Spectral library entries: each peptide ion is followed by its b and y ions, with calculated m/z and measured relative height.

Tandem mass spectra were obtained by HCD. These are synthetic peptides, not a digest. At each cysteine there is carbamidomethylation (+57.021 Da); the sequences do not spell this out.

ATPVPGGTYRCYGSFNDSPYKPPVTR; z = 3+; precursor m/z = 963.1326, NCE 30
```text
173.092; 2141 <b2>
175.119; 891 <y1>
270.145; 2144 <b3>
369.213; 2172 <b4>
479.279; 1642 <y8^2>
522.795; 3337 <y9^2>
523.287; 2401 <b6>
569.341; 10000 <y5>
697.436; 922 <y6>
957.552; 3540 <y8>
1044.584; 5000 <y9>
1260.092; 9565 <y22^2>
1358.153; 1935 <y24^2>
```

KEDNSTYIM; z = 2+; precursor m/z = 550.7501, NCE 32
```text
150.058; 9595 <y1>
263.142; 2869 <y2>
373.172; 674 <b3>
487.215; 746 <b4>
574.247; 814 <b5>
675.294; 3518 <b6>
838.358; 10000 <b7>
951.442; 1919 <b8>
```

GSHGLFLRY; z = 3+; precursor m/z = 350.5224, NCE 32
```text
182.081; 237 <y1>
226.137; 91 <y3^2>
282.120; 1109 <b3>
299.671; 229 <y4^2>
338.182; 3833 <y2>
339.141; 3162 <b4>
451.266; 10000 <y3>
452.225; 846 <b5>
453.253; 182 <y7^2>
598.335; 2634 <y4>
711.419; 82 <y5>
768.440; 786 <y6>
```

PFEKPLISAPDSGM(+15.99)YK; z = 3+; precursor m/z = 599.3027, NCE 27
```text
147.113; 268 <y1>
245.128; 782 <b2>
310.176; 167 <y2>
356.705; 502 <b6^2>
374.171; 470 <b3>
407.176; 10000 <y7^2>
413.247; 1416 <b7^2>
442.695; 949 <y8^2>
456.763; 677 <b8^2>
492.282; 2268 <b9^2>
502.266; 496 <b4>
514.233; 272 <y4>
598.322; 259 <b11^2>
599.295; 7979 <y11^2>
601.265; 1383 <y5>
647.821; 207 <y12^2>
670.348; 143 <b13^2>
711.869; 243 <y13^2>
712.403; 609 <b6>
716.292; 1356 <y6>
776.390; 646 <y14^2>
813.345; 7681 <y7>
825.487; 736 <b7>
849.924; 844 <y15^2>
884.382; 717 <y8>
912.519; 503 <b8>
971.414; 1888 <y9>
983.556; 1498 <b9>
1084.498; 148 <y10>
1294.635; 169 <y12>
```

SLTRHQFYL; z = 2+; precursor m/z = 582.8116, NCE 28
```text
132.102; 252 <y1>
201.123; 458 <b2>
295.165; 2529 <y2>
362.198; 6011 <b6^2>
435.733; 10000 <b7^2>
442.234; 340 <y3>
458.272; 734 <b4>
482.754; 490 <y7^2>
517.264; 5571 <b8^2>
539.296; 184 <y8^2>
570.292; 178 <y4>
595.331; 2078 <b5>
707.351; 200 <y5>
723.390; 2932 <b6>
863.452; 248 <y6>
870.458; 3608 <b7>
964.500; 1556 <y7>
1033.521; 412 <b8>
```

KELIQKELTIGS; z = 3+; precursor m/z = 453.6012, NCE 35
```text
106.050; 10000 <y1>
163.071; 6353 <y2>
258.145; 2285 <b2>
371.229; 2776 <b3>
435.258; 505 <b7^2>
484.313; 2773 <b4>
491.800; 840 <b8^2>
542.324; 906 <b9^2>
612.372; 1962 <b5>
740.466; 676 <b6>
747.425; 266 <y7>
869.509; 724 <b7>
982.593; 521 <b8>
1083.641; 476 <b9>
```

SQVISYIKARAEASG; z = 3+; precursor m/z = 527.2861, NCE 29
```text
163.071; 351 <y2>
216.098; 4238 <b2>
315.166; 677 <b3>
395.214; 416 <y8^2>
451.756; 104 <y9^2>
533.288; 484 <y10^2>
576.804; 2693 <y11^2>
590.289; 133 <y6>
633.346; 4575 <y12^2>
661.326; 737 <y7>
673.875; 320 <b12^2>
682.880; 10000 <y13^2>
746.910; 207 <y14^2>
752.910; 148 <b14^2>
789.421; 941 <y8>
902.505; 494 <y9>
1065.569; 235 <y10>
1152.601; 533 <y11>
```

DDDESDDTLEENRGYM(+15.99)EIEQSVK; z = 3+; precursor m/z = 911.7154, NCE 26
```text
147.113; 239 <y1>
231.061; 1874 <b2>
333.213; 180 <y3>
346.088; 2698 <b3>
461.272; 184 <y4>
475.131; 1115 <b4>
562.163; 299 <b5>
590.314; 188 <y5>
735.356; 1334 <y12^2>
799.878; 1584 <y13^2>
864.399; 3977 <y14^2>
920.941; 2942 <y15^2>
971.465; 2690 <y16^2>
1028.978; 2524 <y17^2>
1086.492; 4941 <y18^2>
1130.008; 10000 <y19^2>
1194.529; 2783 <y20^2>
1252.042; 2500 <y21^2>
```